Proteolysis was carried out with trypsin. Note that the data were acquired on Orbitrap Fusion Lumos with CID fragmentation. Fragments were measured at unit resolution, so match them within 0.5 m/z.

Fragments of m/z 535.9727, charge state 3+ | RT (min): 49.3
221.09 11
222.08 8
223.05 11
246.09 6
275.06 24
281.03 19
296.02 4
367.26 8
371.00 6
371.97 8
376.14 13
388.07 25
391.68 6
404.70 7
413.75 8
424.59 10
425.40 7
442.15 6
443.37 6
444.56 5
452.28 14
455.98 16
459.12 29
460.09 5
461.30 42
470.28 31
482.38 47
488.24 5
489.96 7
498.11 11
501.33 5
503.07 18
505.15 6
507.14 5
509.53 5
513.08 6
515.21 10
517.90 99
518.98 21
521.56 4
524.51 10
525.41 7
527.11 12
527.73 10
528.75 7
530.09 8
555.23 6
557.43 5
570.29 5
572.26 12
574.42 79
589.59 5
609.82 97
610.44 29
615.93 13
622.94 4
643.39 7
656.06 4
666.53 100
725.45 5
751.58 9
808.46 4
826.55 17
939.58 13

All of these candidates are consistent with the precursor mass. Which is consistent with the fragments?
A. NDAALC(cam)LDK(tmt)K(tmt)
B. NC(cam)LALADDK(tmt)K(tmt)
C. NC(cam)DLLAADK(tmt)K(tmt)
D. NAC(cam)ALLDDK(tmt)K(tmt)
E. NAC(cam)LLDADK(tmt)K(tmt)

Result: B, NC(cam)LALADDK(tmt)K(tmt).

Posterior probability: 0.99
Peak assignments:
376.14: y1
367.26: y2(2+)
482.38: y4(2+)
517.90: y5(2+)
574.42: y6(2+)
609.82: y7(2+)
666.53: y8(2+)
498.11: y9(3+)
275.06: b2
388.07: b3
459.12: b4
572.26: b5
643.39: b6
615.93: b9(2+)
442.15: b4-NH3
555.23: b5-NH3
530.09: parent-H2O(3+)
460.09: b4 isotope